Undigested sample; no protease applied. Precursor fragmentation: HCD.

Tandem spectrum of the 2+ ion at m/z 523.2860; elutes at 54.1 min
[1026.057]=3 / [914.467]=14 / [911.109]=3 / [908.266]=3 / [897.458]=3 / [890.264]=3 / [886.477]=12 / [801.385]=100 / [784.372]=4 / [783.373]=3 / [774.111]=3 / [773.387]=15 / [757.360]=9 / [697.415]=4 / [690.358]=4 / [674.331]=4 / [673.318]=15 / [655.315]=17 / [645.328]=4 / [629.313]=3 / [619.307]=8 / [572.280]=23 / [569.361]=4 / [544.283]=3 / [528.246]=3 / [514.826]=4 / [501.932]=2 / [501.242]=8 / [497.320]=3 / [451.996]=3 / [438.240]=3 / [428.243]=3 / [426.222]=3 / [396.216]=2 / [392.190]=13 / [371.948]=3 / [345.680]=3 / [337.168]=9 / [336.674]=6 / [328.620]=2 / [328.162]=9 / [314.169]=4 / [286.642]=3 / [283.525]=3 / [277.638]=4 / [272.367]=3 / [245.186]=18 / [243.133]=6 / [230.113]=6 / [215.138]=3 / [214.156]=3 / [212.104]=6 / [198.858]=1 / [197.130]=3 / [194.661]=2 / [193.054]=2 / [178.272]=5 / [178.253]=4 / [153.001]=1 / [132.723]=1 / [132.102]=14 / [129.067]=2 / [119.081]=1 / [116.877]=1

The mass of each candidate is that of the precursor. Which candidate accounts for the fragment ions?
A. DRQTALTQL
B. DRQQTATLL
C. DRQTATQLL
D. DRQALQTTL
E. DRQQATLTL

Answer: C, DRQTATQLL. b and y ions matched: 5 for A, 5 for B, 9 for C, 2 for D and 3 for E.

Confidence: firm, 98%
Marked peaks: 132.10: y1; 245.19: y2; 501.24: b4; 572.28: b5; 286.64: b5^2; 673.32: b6; 337.17: b6^2; 801.39: b7; 914.47: b8; 277.64: b5-18^2; 655.32: b6-18; 328.16: b6-18^2; 783.37: b7-18; 392.19: b7-18^2; 544.28: a5; 645.33: a6; 773.39: a7; 886.48: a8; 212.10: internal QT-18; 230.11: internal QT